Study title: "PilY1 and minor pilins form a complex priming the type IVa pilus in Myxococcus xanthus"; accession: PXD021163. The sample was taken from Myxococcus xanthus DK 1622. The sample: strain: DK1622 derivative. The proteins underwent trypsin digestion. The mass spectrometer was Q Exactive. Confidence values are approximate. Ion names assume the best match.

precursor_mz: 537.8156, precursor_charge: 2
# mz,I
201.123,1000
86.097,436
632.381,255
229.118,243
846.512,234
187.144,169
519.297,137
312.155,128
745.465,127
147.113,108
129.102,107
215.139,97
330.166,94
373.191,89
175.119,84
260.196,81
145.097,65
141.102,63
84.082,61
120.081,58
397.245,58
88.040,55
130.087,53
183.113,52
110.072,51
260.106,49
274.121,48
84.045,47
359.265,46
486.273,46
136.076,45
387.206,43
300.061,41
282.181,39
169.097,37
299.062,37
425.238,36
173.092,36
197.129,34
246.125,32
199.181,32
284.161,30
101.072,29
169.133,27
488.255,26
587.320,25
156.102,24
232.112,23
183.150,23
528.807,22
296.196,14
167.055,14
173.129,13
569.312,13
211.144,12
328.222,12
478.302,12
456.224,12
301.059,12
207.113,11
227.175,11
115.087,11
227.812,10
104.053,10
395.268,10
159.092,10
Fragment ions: y1 at 147.113, y2 at 260.196, y3 at 359.265, y4 at 519.297, y5 at 632.381, y6 at 745.465, y7 at 846.512, b2 at 229.118, b3 at 330.166, y1-H2O at 129.102, y1-NH3 at 130.087, b3-H2O at 312.155, b4-H2O at 425.238, a1 at 88.040, a2 at 201.123, precursor-H2O++ at 528.807, int(LT-CO) at 187.144, int(LT-H2O) at 197.129, int(LI-CO) at 199.181, int(LT) at 215.139, int(LI) at 227.175, int(C[+57.0215]V-CO) at 232.112, int(C[+57.0215]V) at 260.106, int(IC[+57.0215]) at 274.121, int(LTL) at 328.222, int(IC[+57.0215]V) at 373.191, int(LIC[+57.0215]) at 387.206, int(LIC[+57.0215]V) at 486.273, int(TLIC[+57.0215]) at 488.255, imm(K-NH3) at 84.082, imm(L/I) at 86.097
Leading candidate: DLTLIC[+57.0215]VLK
Assignment confidence: 0.99
Modifications: carbamidomethylation on C6
Precursor error: +1.1 ppm
Bonds covered: 7 of 8
Measured neutral mass: 1073.617 Da
Residues the ladder does not order: D1-L2